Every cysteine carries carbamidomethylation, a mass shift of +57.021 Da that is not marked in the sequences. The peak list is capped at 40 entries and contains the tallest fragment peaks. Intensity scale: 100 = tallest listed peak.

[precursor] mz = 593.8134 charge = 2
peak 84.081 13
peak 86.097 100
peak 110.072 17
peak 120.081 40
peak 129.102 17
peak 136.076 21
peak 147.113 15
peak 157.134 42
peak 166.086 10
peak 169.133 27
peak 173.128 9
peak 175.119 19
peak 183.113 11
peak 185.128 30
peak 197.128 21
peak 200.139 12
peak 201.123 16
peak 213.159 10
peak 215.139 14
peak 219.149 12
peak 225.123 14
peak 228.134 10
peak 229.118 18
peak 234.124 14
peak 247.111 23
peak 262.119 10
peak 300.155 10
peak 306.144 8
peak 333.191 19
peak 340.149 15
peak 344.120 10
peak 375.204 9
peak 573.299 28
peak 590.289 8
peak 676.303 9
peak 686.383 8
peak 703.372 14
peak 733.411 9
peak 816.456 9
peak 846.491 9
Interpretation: ALVNINNDWK
Confidence: 70%
Measured neutral mass: 1185.612 Da
Matched peaks:
mz,ion
84.081,immonium K-NH3
86.097,immonium L/I
129.102,y1-H2O
147.113,y1
157.134,a2
185.128,b2
333.191,y2
344.120,internal-NND
676.303,y5

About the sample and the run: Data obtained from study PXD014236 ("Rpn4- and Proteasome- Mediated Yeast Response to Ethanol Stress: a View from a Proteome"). Sample from Saccharomyces cerevisiae. Sample conditions: medium: YPD. Proteins were cut into peptides with trypsin. The experiment used Q Exactive HF as its mass spectrometer.